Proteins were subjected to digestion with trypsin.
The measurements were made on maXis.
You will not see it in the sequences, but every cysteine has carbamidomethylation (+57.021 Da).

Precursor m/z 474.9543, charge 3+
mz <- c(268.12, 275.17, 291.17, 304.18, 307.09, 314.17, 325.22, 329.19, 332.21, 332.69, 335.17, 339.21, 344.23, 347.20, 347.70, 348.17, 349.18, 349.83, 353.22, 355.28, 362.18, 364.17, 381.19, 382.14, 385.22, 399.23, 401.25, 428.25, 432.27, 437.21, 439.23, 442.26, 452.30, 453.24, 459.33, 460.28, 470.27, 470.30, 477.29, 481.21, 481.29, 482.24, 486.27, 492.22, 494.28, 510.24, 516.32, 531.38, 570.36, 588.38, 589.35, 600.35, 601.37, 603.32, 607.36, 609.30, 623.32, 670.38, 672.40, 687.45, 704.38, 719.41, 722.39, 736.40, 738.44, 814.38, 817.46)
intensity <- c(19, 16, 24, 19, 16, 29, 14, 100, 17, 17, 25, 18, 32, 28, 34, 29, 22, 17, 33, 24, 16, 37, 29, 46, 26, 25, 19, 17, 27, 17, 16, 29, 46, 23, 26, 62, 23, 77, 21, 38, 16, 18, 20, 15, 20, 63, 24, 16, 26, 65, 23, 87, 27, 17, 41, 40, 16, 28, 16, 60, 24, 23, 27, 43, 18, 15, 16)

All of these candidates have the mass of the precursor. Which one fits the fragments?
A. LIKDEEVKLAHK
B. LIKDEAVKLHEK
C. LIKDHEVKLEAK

Answer: C

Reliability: 0.99
Peaks accounted for: 304.18 -> b5++; 314.17 -> internal LEA; 329.19 -> y3-H2O; 344.23 -> y6++; 347.20 -> y3; 452.30 -> b4-H2O; 460.28 -> y4; 470.30 -> b4; 481.21 -> internal DHEV; 570.36 -> y5-H2O; 588.38 -> y5; 589.35 -> b5-H2O; 607.36 -> b5; 687.45 -> y6; 736.40 -> b6; 817.46 -> b7-H2O